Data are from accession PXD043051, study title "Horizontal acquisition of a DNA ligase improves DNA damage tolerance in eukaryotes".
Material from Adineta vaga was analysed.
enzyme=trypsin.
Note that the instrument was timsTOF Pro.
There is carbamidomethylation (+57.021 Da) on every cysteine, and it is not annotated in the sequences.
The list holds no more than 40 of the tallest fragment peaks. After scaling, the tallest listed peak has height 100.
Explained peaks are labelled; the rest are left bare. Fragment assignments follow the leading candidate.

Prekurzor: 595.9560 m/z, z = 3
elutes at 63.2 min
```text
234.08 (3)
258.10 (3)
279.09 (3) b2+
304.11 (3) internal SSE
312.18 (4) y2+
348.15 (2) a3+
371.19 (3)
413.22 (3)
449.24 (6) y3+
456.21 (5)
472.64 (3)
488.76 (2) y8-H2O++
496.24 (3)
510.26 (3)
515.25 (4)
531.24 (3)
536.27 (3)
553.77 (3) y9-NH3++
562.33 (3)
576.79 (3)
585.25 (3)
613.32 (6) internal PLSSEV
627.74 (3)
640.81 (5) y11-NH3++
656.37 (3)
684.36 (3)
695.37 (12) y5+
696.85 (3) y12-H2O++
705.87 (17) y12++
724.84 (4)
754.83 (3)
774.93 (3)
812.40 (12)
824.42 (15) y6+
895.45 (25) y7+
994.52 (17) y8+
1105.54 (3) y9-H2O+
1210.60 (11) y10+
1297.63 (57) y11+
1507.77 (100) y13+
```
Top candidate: YDPLSSEVAEVFHHR
Probability: 0.99
Mods: none
Formula: C80H116N22O25
Share of listed intensity explained: 80%
Cleavages seen: 10 of 14
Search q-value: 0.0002
Measured neutral mass: 1784.846 Da
Order not fixed by the main ion series: Y1-D2, S6-E7, V11-F12, H14-R15